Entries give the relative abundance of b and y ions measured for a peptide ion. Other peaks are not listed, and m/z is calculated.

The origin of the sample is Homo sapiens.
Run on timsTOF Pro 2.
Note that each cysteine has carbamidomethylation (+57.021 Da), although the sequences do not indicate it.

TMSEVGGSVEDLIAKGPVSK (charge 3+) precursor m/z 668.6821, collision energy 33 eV
233.095 42 b(2)
400.255 56 y(8)++
430.266 41 y(4)
449.170 63 b(4)
456.797 46 y(9)++
487.287 27 y(5)
514.311 76 y(10)++
548.238 7 b(5)
578.832 53 y(11)++
615.382 31 y(6)
628.366 35 y(12)++
671.882 24 y(13)++
686.420 51 y(7)
700.393 69 y(14)++
728.904 100 y(15)++
759.379 44 b(15)++
778.438 50 y(16)++
799.504 33 y(8)
842.959 39 y(17)++
885.951 38 b(18)++
886.475 47 y(18)++
912.588 19 y(9)
951.996 26 y(19)++
977.424 13 b(10)
1027.615 39 y(10)
1092.451 33 b(11)
1156.657 19 y(11)
1255.726 25 y(12)
1399.779 27 y(14)
1456.801 36 y(15)

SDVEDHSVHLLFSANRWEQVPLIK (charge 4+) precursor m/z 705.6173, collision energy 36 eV
470.334 54 y(4)
503.715 51 b(9)++
569.402 44 y(5)
616.799 65 b(11)++
677.385 16 y(11)++
683.263 35 b(6)
720.902 97 y(12)++
770.295 42 b(7)
794.436 100 y(13)++
850.978 47 y(14)++
869.364 65 b(8)
904.440 14 b(16)++
907.520 62 y(15)++
1069.099 52 y(18)++
1126.030 55 b(19)++
1175.564 49 b(20)++
1224.091 38 b(21)++
1280.633 42 b(22)++

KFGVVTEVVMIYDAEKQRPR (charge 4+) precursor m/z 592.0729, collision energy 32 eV
272.172 29 y(2)
342.717 61 y(5)++
381.213 52 b(7)++
430.747 11 b(8)++
432.261 36 b(4)
442.757 47 y(7)++
500.270 40 y(8)++
531.329 21 b(5)
581.802 81 y(9)++
632.377 35 b(6)
638.344 89 y(10)++
684.426 40 y(5)
703.864 100 y(11)++
753.398 52 y(12)++
761.419 28 b(7)
802.932 39 y(13)++
860.488 56 b(8)
867.454 44 y(14)++
917.978 24 y(15)++
959.556 37 b(9)
999.533 20 y(8)
1090.597 26 b(10)

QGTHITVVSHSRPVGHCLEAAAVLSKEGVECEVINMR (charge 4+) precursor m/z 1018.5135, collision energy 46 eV
537.278 81 b(5)
668.305 40 y(11)++
732.353 88 y(12)++
761.397 50 y(6)
917.464 100 y(16)++
921.428 10 y(7)
1050.471 61 y(8)
1119.563 75 b(21)++
1204.616 43 b(23)++
1335.603 73 y(11)

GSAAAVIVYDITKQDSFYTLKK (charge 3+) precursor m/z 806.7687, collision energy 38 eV
275.208 33 y(2)
287.135 37 b(4)
358.172 31 b(5)
388.292 17 y(3)
457.241 29 b(6)
489.340 23 y(4)
565.298 8 y(9)++
570.325 14 b(7)
629.346 21 y(10)++
652.403 19 y(5)
669.393 15 b(8)
736.411 27 y(12)++
793.925 16 y(13)++
799.471 17 y(6)
832.456 8 b(9)
875.457 11 y(14)++
886.503 15 y(7)
924.991 24 y(15)++
947.483 24 b(10)
981.533 55 y(16)++
1001.530 6 y(8)
1031.067 18 y(17)++
1066.586 100 y(18)++
1102.104 22 y(19)++
1129.589 8 y(9)
1137.623 28 y(20)++
1181.139 11 y(21)++
1257.684 13 y(10)
1289.710 5 b(13)
1358.731 10 y(11)

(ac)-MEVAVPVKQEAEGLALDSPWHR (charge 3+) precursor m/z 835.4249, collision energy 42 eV
341.675 55 y(5)++
402.169 31 b(3)
473.206 46 b(4)
491.249 38 y(8)++
572.275 26 b(5)
576.301 100 y(10)++
595.310 39 y(4)
676.341 43 y(12)++
677.340 60 b(12)++
682.342 32 y(5)
768.396 35 b(7)
797.369 28 y(6)
910.453 31 y(7)
967.000 33 y(17)++
981.490 34 y(8)
1094.574 21 y(9)
1151.596 28 y(10)
1153.592 21 b(10)
1280.638 58 y(11)
1410.693 25 b(13)
1480.718 6 y(13)

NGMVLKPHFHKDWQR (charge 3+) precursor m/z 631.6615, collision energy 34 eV
303.112 26 b(3)
489.257 21 y(3)
508.757 44 y(7)++
515.265 29 b(5)
577.286 48 y(8)++
581.303 27 b(10)++
604.284 20 y(4)
625.812 100 y(9)++
645.350 27 b(11)++
689.860 16 y(10)++
732.379 12 y(5)
740.412 21 b(7)
746.402 47 y(11)++
795.904 50 b(13)++
795.936 11 y(12)++
861.456 63 y(13)++
869.438 21 y(6)
877.471 29 b(8)
889.967 34 y(14)++
1016.506 21 y(7)
1024.540 17 b(9)
1250.618 19 y(9)

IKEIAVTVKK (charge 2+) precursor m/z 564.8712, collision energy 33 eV
242.186 100 b(2)
275.208 10 y(2)
371.229 67 b(3)
374.276 36 y(3)
475.324 24 y(4)
484.313 42 b(4)
555.350 38 b(5)
574.392 32 y(5)
645.429 74 y(6)
654.419 39 b(6)
755.466 30 b(7)
758.513 64 y(7)
854.535 34 b(8)
887.556 92 y(8)
982.630 29 b(9)
1015.651 40 y(9)

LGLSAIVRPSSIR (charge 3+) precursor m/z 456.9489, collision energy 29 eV
407.748 44 y(7)++
442.266 28 b(5)
499.809 18 y(9)++
543.325 23 y(10)++
559.320 29 y(5)
599.867 25 y(11)++
628.378 100 y(12)++
715.421 3 y(6)
1081.636 24 b(11)

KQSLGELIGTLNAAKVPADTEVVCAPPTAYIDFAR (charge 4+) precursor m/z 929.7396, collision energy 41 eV
393.224 8 y(3)
508.251 9 y(4)
514.293 14 b(10)++
527.272 22 y(9)++
570.835 9 b(11)++
575.798 100 y(10)++
611.317 13 y(11)++
627.856 10 b(12)++
643.341 10 b(6)
663.375 15 b(13)++
691.332 17 y(12)++
740.866 14 y(13)++
756.425 13 b(7)
784.399 20 y(6)
812.475 13 b(16)++
855.436 1 y(7)
869.509 26 b(8)
905.446 8 y(16)++
954.033 15 b(19)++
956.484 4 y(8)
998.478 7 y(18)++
1004.557 9 b(20)++
1027.578 11 b(10)
1053.536 11 y(9)
1069.079 19 b(21)++
1118.613 16 b(22)++
1140.662 3 b(11)
1150.589 22 y(10)
1168.147 11 b(23)++
1221.626 12 y(11)
1248.162 10 b(24)++
1254.705 9 b(12)
1283.681 12 b(25)++
1381.657 5 y(12)
1396.779 5 b(14)
1480.725 7 y(13)
1623.943 5 b(16)

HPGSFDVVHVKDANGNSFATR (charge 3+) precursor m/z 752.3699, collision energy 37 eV
235.119 16 b(2)
347.204 15 y(3)
420.206 3 b(8)++
488.735 12 b(9)++
538.270 19 b(10)++
581.304 21 y(5)
640.323 40 y(12)++
641.268 15 b(6)
659.831 32 b(12)++
695.347 24 y(6)
708.853 29 y(13)++
752.369 95 y(7)
752.371 100 b(14)++
758.387 29 y(14)++
780.881 17 b(15)++
807.921 30 y(15)++
839.405 18 b(8)
865.434 24 y(16)++
866.411 13 y(8)
937.449 13 y(9)
938.969 15 y(17)++
976.464 26 b(9)
990.472 20 b(19)++
1010.995 19 y(19)++
1052.476 18 y(10)
1059.522 19 y(20)++
1075.532 23 b(10)
1180.571 15 y(11)
1279.639 10 y(12)